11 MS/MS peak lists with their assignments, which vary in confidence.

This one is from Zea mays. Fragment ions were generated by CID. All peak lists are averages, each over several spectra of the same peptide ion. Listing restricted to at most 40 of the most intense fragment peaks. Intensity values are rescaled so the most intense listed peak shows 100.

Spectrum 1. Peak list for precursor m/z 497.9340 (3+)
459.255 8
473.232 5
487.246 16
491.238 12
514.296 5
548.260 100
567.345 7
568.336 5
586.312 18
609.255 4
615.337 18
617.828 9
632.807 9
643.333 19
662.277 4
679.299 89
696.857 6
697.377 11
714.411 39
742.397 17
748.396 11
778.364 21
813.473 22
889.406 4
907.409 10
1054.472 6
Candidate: VKPLFEVMGEQSK
Estimated probability: 0.99
Other contenders: none found
Mods: none
Stretches of unproven order: P3-L4, E10-K13
Fragment assignments: y4 491.238, y5 548.260, y6 679.299, y7 778.364, y8 907.409, y9 1054.472, y11^2 632.807, y12^2 696.857, b6 714.411, b7 813.473, y4-H2O 473.232, y6-NH3 662.277, y8-H2O 889.406, b5-NH3 568.336, b6-NH3 697.377, internal PLFE 487.246, internal PLFEV 586.312

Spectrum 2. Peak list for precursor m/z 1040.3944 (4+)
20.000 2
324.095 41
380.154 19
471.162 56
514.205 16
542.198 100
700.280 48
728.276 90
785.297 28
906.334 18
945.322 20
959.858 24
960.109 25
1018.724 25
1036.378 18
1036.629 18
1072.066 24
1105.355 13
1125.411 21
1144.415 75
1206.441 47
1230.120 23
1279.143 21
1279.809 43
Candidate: YC[Carbamidomethyl]FAWGC[Carbamidomethyl]C[Carbamidomethyl]PLEGATC[Carbamidomethyl]C[Carbamidomethyl]DDHYSC[Carbamidomethyl]C[Carbamidomethyl]PHDYPVC[Carbamidomethyl]NVK
Estimated probability: 0.60
Other contenders: none found
Fragment assignments: y25^3 1018.724, y26^3 1072.066, y27^3 1125.411, y28^3 1144.415, y29^3 1206.441, y30^3 1230.120, y31^3 1279.143, b2 324.095, b3 471.162, b4 542.198, b5 728.276, b6 785.297, b7 945.322, b8 1105.355, a4 514.205, a5 700.280

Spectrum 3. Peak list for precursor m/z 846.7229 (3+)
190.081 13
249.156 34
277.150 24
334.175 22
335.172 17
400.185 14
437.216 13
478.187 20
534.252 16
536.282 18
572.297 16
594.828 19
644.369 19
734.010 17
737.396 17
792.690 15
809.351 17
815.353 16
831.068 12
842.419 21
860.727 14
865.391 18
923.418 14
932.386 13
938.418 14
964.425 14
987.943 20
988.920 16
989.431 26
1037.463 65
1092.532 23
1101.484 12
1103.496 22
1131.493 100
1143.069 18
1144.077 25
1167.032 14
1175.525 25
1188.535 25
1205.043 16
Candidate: YLGMVNMIGTHFEENHVATGFGN
Estimated probability: 0.90
Other contenders: none found
Mods: none
Stretches of unproven order: Y1-L2, N6-M7, I8-G20, G22-N23
Fragment assignments: y2 190.081, y16^2 865.391, y18^2 987.943, y19^2 1037.463, y21^2 1131.493, b2 277.150, b3 334.175, b7 809.351, b20^2 1101.484, y5-NH3 478.187, a2 249.156

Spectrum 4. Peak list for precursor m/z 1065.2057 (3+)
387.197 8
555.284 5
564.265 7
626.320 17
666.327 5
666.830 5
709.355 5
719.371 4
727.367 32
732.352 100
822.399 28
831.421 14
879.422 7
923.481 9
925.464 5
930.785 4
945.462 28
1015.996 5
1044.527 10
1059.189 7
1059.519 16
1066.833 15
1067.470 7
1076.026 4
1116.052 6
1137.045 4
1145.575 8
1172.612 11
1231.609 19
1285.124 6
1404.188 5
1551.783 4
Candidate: TVWPAATPVGGGTQLNPGGTWTVNVPAGTSSGR
Estimated probability: 0.90
Other contenders: none found
Mods: none
Stretches of unproven order: T1-W3, P4-A5, P8-V9, G10-L15, P17-T20, P26-A27, G28-R33
Fragment assignments: y6 564.265, y8 732.352, y9 831.421, y10 945.462, y11 1044.527, y12 1145.575, y13^2 666.327, y17^2 822.399, y18^2 879.422, y30^2 1404.188, b3 387.197, b5 555.284, b6 626.320, b7 727.367, b9 923.481, b7-H2O 709.355, precursor-H2O^3 1059.189, precursor-NH3^3 1059.519, y13^2 M+1 666.830

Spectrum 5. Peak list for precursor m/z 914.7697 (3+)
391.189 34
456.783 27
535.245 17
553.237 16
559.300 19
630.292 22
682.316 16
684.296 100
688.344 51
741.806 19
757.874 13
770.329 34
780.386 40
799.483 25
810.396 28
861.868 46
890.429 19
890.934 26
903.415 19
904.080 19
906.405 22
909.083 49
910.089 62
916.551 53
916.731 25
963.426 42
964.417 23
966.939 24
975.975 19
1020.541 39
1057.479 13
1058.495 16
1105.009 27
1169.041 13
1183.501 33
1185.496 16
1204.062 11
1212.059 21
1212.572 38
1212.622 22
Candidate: YGVSQFKPLPSGNPSGYGNYTHPAGF
Estimated probability: 0.99
Other contenders: none found
Mods: none
Stretches of unproven order: Y1-V3, S4-Q5, P8-L9, S11-N13, P14-S15, G16-Y17, T21-H22, P23-F26
Fragment assignments: y4 391.189, y8 906.405, y9 963.426, y11 1183.501, y13^2 684.296, y17^2 861.868, y19^2 966.939, y23^2 1212.059, b5 535.245, b6 682.316, b7 810.396, b9 1020.541, b10^2 559.300, b13^2 688.344, b15^2 780.386, b17^2 890.429, b19^2 975.975, b20^2 1057.479, precursor-NH3^3 909.083, b17^2 M+1 890.934, y9 M+1 964.417, y23^2 M+1 1212.572

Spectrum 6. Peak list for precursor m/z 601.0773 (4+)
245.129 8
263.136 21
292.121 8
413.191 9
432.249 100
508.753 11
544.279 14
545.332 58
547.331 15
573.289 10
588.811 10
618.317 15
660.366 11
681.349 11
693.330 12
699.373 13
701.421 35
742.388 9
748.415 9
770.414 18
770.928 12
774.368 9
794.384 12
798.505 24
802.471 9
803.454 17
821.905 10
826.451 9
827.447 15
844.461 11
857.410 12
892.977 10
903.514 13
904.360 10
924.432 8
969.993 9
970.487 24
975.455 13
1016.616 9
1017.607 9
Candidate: VYAIGNPFGLDHTLTTGVISGLR
Estimated probability: 0.90
Other contenders: none found
Mods: none
Stretches of unproven order: V1-Y2, A3-N6, P7-F8, G9-T13, G17-V18, S20-R23
Fragment assignments: y4 432.249, y5 545.332, y7 701.421, y8 802.471, y9 903.514, y15^2 770.414, b2 263.136, b6 618.317, b13^2 693.330, b2-H2O 245.129, y15^2 M+1 770.928

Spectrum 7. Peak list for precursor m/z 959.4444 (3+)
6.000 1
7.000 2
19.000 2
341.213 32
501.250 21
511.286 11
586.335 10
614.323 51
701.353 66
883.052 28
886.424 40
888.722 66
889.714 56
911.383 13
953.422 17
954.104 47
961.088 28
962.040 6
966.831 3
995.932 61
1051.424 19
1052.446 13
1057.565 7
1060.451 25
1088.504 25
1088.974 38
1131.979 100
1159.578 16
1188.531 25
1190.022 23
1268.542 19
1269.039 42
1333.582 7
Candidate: VLQC[Carbamidomethyl]LSGQGLTSSGGSGHVGSDGGNSSGASR
Estimated probability: 0.60
Other contenders: none found
Fragment assignments: y12 1051.424, y23^2 995.932, y26^2 1131.979, y27^2 1188.531, y28^2 1268.542, y29^3 888.722, b3 341.213, b4 501.250, b5 614.323, b6 701.353, b8 886.424, a5 586.335, precursor-H2O^3 953.422, y28^2 M+1 1269.039

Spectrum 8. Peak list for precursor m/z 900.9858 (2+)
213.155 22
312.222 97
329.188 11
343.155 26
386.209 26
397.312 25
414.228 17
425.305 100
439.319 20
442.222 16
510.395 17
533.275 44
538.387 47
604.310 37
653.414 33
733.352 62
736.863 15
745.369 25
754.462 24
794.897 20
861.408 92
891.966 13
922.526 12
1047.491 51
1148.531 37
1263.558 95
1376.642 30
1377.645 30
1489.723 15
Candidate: VLVLIDTWQEAFGGPR
Estimated probability: 0.99
Other contenders: none found
Mods: none
Stretches of unproven order: V1-L2, G14-R16
Fragment assignments: y3 329.188, y4 386.209, y5 533.275, y6 604.310, y7 733.352, y8 861.408, y9 1047.491, y10 1148.531, y11 1263.558, y12 1376.642, y13 1489.723, y13^2 745.369, y14^2 794.897, b2 213.155, b3 312.222, b4 425.305, b5 538.387, b6 653.414, b7 754.462, b8-H2O 922.526, a4 397.312, a5 510.395, precursor-H2O^2 891.966, internal LVLI 439.319, y12 M+1 1377.645

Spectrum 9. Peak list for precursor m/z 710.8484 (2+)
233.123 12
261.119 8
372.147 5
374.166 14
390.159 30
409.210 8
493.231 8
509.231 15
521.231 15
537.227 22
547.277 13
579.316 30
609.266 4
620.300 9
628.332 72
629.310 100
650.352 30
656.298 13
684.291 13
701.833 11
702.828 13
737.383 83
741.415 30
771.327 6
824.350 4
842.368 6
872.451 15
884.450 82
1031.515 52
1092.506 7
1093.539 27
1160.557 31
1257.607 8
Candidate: YPEFFSAGLFSR
Estimated probability: 0.99
Other contenders: none found
Mods: none
Stretches of unproven order: G8-L9, F10-R12
Fragment assignments: y3 409.210, y5 579.316, y6 650.352, y7 737.383, y8 884.450, y9 1031.515, y10 1160.557, y11 1257.607, y11^2 629.310, b2 261.119, b3 390.159, b4 537.227, b5 684.291, b6 771.327, b7 842.368, y11-H2O^2 620.300, b3-H2O 372.147, b7-H2O 824.350, a2 233.123, a4 509.231, a5 656.298, precursor-H2O^2 701.833, internal PEF 374.166, internal PEFF 521.231

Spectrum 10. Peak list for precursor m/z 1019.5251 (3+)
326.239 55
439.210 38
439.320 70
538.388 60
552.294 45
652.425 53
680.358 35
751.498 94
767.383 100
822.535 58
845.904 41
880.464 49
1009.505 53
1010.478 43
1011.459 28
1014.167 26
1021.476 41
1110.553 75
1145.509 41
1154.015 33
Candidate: VLLIVNVASQC[Carbamidomethyl]GLTNSNYTELSQLYEK
Estimated probability: 0.99
Other contenders: none found
Mods: carbamidomethylation on C11
Stretches of unproven order: V1-L3, S9-Y18, Y25-K27
Fragment assignments: y3 439.210, y4 552.294, y5 680.358, y6 767.383, y7 880.464, y8 1009.505, y9 1110.553, b3 326.239, b4 439.320, b5 538.388, b6 652.425, b7 751.498, b8 822.535

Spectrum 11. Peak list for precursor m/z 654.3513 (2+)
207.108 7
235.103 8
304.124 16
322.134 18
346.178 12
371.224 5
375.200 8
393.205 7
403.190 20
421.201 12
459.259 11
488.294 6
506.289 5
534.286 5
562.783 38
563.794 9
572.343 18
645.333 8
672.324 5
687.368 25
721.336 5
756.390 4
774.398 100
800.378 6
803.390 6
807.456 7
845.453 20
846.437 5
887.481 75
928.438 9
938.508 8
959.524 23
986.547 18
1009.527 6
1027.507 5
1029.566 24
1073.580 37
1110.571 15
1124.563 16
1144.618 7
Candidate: YASVISDILGNR
Estimated probability: 0.99
Other contenders: none found
Mods: none
Stretches of unproven order: G10-R12
Fragment assignments: y3 346.178, y4 459.259, y5 572.343, y6 687.368, y7 774.398, y8 887.481, y9 986.547, y10 1073.580, y11 1144.618, b2 235.103, b3 322.134, b4 421.201, b5 534.286, y7-H2O 756.390, b3-H2O 304.124, b4-H2O 403.190, a2 207.108, a4 393.205, a5 506.289, precursor-H2O^2 645.333, internal ASVI 371.224